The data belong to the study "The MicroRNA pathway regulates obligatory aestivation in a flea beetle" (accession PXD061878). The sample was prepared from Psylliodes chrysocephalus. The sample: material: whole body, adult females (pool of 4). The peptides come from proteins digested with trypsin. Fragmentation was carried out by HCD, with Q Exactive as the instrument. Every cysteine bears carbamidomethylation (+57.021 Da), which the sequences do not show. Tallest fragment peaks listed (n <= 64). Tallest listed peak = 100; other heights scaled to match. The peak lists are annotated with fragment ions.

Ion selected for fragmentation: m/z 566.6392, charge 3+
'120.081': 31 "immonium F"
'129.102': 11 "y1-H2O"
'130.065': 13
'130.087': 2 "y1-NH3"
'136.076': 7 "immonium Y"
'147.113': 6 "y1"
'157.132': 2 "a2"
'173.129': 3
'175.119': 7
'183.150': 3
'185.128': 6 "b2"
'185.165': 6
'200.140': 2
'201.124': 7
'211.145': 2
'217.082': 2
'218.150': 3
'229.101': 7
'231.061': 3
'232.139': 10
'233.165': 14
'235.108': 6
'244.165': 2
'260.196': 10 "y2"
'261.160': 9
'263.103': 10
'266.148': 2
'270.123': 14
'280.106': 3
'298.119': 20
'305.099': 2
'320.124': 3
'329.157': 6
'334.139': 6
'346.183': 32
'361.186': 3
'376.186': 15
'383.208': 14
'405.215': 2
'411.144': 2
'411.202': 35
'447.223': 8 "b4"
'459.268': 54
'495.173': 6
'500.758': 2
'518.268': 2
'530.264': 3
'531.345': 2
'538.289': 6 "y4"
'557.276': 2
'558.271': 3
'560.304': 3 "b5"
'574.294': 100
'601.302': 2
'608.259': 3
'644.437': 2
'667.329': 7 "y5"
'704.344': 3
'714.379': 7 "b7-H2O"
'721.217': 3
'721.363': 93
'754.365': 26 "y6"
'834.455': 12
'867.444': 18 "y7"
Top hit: IADFLATVLSEYDIK [99%]
Modified residues: none | Molecular formula: C79H124N16O25 | Mass error: +2.0 ppm | Explained intensity: 21% | Bond coverage: 9 of 14 | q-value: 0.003 | Source protein: RNA helicase (PSYICH_LOCUS15060, A0A9P0D6S9) | Residues: 517-531 | Organism: Psylliodes chrysocephalus | Neutral mass: 1696.896 Da